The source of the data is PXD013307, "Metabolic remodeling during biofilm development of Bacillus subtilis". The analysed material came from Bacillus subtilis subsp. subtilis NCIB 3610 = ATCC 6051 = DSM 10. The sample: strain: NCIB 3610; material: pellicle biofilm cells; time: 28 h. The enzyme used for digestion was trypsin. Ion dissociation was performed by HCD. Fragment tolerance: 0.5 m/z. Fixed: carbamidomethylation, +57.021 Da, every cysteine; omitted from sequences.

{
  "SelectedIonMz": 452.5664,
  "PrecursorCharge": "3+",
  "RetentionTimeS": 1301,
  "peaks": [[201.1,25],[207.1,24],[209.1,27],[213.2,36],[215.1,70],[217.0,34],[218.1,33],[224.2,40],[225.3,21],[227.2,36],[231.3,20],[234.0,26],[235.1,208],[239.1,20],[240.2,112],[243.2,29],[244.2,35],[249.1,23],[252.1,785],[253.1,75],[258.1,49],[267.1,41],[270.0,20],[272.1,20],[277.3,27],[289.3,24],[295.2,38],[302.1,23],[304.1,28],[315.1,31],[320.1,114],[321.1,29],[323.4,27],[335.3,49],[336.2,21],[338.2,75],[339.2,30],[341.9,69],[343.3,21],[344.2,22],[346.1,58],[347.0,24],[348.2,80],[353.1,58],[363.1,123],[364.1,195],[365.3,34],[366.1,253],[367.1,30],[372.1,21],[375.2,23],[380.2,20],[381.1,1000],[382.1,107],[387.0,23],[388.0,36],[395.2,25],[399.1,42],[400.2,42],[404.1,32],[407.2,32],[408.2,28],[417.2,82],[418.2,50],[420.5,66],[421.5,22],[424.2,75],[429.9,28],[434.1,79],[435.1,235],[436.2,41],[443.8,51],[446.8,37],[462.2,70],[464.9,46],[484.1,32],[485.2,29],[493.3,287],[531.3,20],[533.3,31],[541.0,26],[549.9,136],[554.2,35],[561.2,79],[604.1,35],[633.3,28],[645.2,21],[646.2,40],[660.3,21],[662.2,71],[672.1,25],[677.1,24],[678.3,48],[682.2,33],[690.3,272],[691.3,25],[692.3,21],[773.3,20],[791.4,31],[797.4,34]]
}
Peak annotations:
493.3,y9++
366.1,b8++
549.9,y10++
240.2,b3-H2O
417.2,y3
258.1,b3
797.4,y7
Likeliest peptide: GSLIGMDGAHNRK, 90%
Mods: none | Share of listed intensity explained: 14% | Protein match: Xylulose kinase (xylB, P39211) | Position in protein: 354-366 | Taxon: Bacillus subtilis | Residues whose order the peaks leave open: G1-L3, G5-M6, D7-G8, A9-H10, N11-K13